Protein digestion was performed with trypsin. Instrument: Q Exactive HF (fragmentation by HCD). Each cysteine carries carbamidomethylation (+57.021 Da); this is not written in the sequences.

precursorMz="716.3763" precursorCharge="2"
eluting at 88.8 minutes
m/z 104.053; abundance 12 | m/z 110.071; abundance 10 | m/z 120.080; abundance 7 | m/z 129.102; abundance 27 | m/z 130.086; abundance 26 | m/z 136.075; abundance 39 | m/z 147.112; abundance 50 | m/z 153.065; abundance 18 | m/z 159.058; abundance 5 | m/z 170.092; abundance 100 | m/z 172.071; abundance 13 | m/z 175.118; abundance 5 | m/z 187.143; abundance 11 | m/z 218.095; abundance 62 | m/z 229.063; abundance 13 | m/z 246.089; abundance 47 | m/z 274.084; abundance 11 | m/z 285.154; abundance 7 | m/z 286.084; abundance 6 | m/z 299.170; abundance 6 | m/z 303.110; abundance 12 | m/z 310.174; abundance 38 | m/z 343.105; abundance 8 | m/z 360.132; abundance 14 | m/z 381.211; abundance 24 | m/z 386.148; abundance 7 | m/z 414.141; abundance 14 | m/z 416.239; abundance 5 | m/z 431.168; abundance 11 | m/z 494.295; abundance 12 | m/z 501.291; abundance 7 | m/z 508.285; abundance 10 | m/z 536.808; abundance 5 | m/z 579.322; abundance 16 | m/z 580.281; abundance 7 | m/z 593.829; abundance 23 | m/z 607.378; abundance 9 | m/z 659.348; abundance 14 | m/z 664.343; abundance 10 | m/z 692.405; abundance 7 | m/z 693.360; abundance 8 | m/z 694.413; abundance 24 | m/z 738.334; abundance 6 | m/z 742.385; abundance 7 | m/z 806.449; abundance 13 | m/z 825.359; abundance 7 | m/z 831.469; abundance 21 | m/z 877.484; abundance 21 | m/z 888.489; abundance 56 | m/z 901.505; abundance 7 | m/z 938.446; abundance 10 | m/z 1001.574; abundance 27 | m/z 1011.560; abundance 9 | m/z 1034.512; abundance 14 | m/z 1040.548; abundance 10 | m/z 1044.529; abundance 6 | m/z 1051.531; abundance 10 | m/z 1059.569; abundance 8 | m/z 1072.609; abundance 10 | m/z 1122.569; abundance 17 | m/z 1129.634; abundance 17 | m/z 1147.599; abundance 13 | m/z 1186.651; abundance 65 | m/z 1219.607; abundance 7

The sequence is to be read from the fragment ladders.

The precursor ion (m/z 716.3763, charge 2+) has a neutral mass of 1430.738 Da.

y series from the C-terminal end, starting value H2O + H+ (19.018):
y1 147.112: +128.094 = K
y2 310.174: +163.062 = Y
y3 381.211: +71.037 = A
y4 494.295: +113.084 = L/I
y5 607.378: +113.083 = L/I
y6 694.413: +87.035 = S
y7 831.469: +137.056 = H
y8 888.489: +57.020 = G
y9 1001.574: +113.085 = L/I
y10 1072.609: +71.035 = A
y11 1129.634: +57.025 = G
y12 1186.651: +57.017 = G
Difference between MH+ and the last y ion: 245.09 = maybe M + N; order not shown

In the b series, reading runs from the N-terminus and begins at a proton (1.007):
b2 246.089: +245.082 = maybe M + N; order not shown
b3 303.110: +57.021 = G
b4 360.132: +57.022 = G
b5 431.168: +71.036 = A
b ion 738.334: +307.166 = a gap, not read here
b ion 825.359: +87.025 = S
b ion 938.446: +113.087 = L/I
b ion 1051.531: +113.085 = L/I
b ion 1122.569: +71.038 = A
MH+ less water exceeds the last b ion by 291.17, corresponding to maybe K + Y; order not shown

From these steps alone: [gap 245.082]GGALGHSLLAYK. Read L as L or I.

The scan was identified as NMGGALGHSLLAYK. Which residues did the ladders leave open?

- NM: calculated 245.083, observed 245.082
Peptide mass: 1430.734 Da (calculated).

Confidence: secure, 99%
Peak annotations:
| m/z | ion |
|---|---|
| 104.053 | imm M |
| 110.071 | imm H |
| 129.102 | y1-H2O |
| 130.086 | y1-NH3 |
| 136.075 | imm Y |
| 147.112 | y1 |
| 218.095 | a2 |
| 229.063 | b2-NH3 |
| 246.089 | b2 |
| 286.084 | b3-NH3 |
| 299.170 | int. GGAL |
| 303.110 | b3 |
| 310.174 | y2 |
| 343.105 | b4-NH3 |
| 360.132 | b4 |
| 381.211 | y3 |
| 414.141 | b5-NH3 |
| 416.239 | y7²⁺ |
| 431.168 | b5 |
| 494.295 | y4 |
| 501.291 | y9²⁺ |
| 536.808 | y10²⁺ |
| 593.829 | y12²⁺ |
| 607.378 | y5 |
| 659.348 | y13²⁺ |
| 694.413 | y6 |
| 738.334 | b8 |
| 825.359 | b9 |
| 831.469 | y7 |
| 888.489 | y8 |
| 938.446 | b10 |
| 1001.574 | y9 |
| 1034.512 | b11-NH3 |
| 1051.531 | b11 |
| 1072.609 | y10 |
| 1122.569 | b12 |
| 1129.634 | y11 |
| 1186.651 | y12 |